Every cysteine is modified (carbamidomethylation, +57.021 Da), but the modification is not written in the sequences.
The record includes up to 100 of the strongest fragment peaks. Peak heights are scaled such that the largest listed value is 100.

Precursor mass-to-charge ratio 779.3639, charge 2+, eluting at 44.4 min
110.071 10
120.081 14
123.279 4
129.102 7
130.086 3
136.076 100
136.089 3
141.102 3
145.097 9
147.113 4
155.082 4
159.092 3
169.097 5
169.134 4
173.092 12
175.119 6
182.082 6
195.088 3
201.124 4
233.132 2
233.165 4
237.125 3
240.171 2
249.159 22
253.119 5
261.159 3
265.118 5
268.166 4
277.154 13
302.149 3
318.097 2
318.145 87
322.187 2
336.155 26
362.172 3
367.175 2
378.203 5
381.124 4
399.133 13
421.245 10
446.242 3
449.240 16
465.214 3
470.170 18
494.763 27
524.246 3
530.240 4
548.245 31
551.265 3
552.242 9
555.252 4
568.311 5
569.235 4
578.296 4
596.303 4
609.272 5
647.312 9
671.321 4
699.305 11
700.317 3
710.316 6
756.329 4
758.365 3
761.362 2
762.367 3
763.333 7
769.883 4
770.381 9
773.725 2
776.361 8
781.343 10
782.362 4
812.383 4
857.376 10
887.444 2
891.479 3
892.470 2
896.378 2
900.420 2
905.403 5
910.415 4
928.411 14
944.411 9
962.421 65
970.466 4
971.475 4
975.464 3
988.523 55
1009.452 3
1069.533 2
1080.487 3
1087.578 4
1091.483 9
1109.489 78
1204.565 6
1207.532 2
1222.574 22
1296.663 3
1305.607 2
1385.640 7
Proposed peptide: ATYLFGEEVHGTAY
Posterior probability: 0.99
Mods: none
Calculated monoisotopic mass: 1556.7147 Da
Matched intensity: 64%
Bonds covered: 11 of 13
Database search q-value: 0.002
Measured neutral mass: 1556.713 Da
Cleavage: one end was not made by the enzyme
Order taken from the database: A1-T2, H10-G11
Matched peaks:
110.07 → H immonium
120.08 → F immonium
136.08 → Y immonium
145.10 → a(2)+
155.08 → b(2)-H2O+
173.09 → b(2)+
182.08 → y(1)+
195.09 → internal-HG
233.17 → internal-LF-CO
237.13 → internal-TY-CO
249.16 → internal-YL-CO
253.12 → y(2)+
261.16 → internal-LF
265.12 → internal-TY
277.15 → internal-YL
318.15 → b(3)-H2O+
336.16 → b(3)+
367.18 → internal-HGTA
378.20 → internal-TYL
421.25 → a(4)+
449.24 → b(4)+
530.24 → y(5)-H2O+
548.25 → y(5)+
555.25 → y(10)++
568.31 → a(5)+
578.30 → b(5)-H2O+
596.30 → b(5)+
647.31 → y(6)+
776.36 → y(7)+
782.36 → b(7)+
905.40 → y(8)+
944.41 → y(9)-H2O+
962.42 → y(9)+
1091.48 → y(10)-H2O+
1109.49 → y(10)+
1204.57 → b(11)+
1222.57 → y(11)+
1305.61 → b(12)+
1385.64 → y(12)+

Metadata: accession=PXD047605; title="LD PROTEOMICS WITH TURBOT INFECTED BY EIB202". The sample is from Scophthalmus maximus. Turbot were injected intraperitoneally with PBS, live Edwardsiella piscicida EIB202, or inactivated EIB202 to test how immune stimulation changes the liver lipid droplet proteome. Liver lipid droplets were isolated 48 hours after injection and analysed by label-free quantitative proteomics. The proteins underwent trypsin digestion. Spectra were acquired by HCD fragmentation; the instrument was Q Exactive HF.